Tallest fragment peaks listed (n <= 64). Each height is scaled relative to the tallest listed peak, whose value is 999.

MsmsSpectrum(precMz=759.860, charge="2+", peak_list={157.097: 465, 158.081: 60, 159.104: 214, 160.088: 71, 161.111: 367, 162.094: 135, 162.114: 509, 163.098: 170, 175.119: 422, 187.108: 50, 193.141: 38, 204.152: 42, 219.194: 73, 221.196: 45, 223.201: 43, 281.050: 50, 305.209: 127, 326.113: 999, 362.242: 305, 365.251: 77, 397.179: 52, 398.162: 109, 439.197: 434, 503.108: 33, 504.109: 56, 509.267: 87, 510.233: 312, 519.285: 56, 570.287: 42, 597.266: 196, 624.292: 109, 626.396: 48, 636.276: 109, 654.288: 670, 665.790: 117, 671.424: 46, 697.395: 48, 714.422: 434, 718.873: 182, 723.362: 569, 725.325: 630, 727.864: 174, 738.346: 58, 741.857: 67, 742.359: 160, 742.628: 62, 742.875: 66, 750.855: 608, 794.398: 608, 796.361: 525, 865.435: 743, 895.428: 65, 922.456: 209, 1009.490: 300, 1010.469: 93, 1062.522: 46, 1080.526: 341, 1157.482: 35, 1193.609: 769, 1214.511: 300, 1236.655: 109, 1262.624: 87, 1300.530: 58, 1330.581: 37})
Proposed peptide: [iTRAQ8plex]-GM[Oxidation]DVAAGSAIC[Trioxidation]R
Match confidence: high
Chemical formula: C52[13C]7H103N18[15N]O23S2
Calculated monoisotopic mass: 1517.7121 Da
Intensity explained: 64%
Protein match: Acyl-coenzyme A dehydrogenase (PHATRDRAFT_11014, B7FTR6)
Position in protein: 409-420
Taxon: Phaeodactylum tricornutum
Peak labels:
- 175.12: y1
- 326.11: y2
- 439.20: y3
- 510.23: y4
- 597.27: y5
- 654.29: y6
- 725.33: y7
- 796.36: y8
- 895.43: y9
- 1010.47: y10
- 1157.48: y11
- 509.27: b2
- 624.29: b3
- 723.36: b4
- 794.40: b5
- 865.44: b6
- 922.46: b7
- 1009.49: b8
- 1080.53: b9
- 1193.61: b10
- 636.28: y6-H2O
- 1062.52: b9-H2O
- 727.86: p-CH4SO²⁺
- 750.86: p-H2O²⁺

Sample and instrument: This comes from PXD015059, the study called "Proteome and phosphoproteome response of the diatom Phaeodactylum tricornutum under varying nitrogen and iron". organism=Phaeodactylum tricornutum. The sample: material: cells. Digestion: trypsin. Spectra from LTQ Orbitrap Velos.